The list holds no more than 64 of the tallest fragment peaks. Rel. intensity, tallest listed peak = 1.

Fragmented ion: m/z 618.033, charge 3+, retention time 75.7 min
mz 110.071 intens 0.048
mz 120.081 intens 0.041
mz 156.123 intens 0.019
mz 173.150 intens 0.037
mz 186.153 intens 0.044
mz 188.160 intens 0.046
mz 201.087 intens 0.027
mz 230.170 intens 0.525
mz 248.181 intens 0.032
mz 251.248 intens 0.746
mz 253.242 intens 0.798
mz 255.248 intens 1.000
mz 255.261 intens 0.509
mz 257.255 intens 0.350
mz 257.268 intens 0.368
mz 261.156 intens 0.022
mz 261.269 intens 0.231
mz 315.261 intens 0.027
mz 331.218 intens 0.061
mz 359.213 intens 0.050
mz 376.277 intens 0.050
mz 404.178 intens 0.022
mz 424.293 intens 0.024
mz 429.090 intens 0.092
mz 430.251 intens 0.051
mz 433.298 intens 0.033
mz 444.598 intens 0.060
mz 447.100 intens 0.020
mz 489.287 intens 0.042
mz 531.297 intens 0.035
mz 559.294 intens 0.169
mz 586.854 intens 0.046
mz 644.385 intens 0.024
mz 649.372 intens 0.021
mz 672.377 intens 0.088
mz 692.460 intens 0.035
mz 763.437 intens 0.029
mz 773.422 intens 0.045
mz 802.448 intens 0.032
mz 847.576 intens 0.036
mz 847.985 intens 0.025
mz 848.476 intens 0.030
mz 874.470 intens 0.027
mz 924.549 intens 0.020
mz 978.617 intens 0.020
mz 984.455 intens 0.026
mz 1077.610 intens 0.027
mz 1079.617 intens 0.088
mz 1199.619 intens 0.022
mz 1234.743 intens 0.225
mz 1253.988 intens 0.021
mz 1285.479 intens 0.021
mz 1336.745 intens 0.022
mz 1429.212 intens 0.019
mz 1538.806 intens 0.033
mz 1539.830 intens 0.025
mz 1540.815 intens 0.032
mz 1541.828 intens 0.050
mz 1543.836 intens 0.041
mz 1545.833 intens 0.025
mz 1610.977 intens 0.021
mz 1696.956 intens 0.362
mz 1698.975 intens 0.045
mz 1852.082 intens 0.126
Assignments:
376.277	y1
847.576	y4
424.293	y4 2+
978.617	y5
359.213	b1
430.251	b2
559.294	b3
672.377	b4
773.422	b5
874.470	b6
331.218	a1
531.297	a3
644.385	a4
1852.082	precursor
230.170	cleaved tag
Candidate sequences:
- [TMT6plex]-EAEITTMGGK[TMT6plex]K[TMT6plex] (0.90)
Mods: a TMT 6/10/11-plex tag on the N-terminus, a TMT 6/10/11-plex tag on K10 and a TMT 6/10/11-plex tag on K11 | Formula: C72[13C]12H145N16[15N]3O24S | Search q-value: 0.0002 | Protein: Fatty acid-binding protein, liver-type (A0A3Q2GN34) | Species: Cyprinodon variegatus | Observed mass: 1851.077 Da | Order not shown by the fragments: G8-K10

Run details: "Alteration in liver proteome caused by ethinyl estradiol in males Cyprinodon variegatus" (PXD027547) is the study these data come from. In terms of species, the sample is from Cyprinodon variegatus. Experimental condition: run type: fraction series; material: liver; sex: male; TMT mix: 5 ethinyl estradiol 100 ng/L pools and 5 solvent control (DMSO) pools; time: 7 days exposure. The enzyme used for digestion was trypsin. The experiment used LTQ Orbitrap Elite as its mass spectrometer.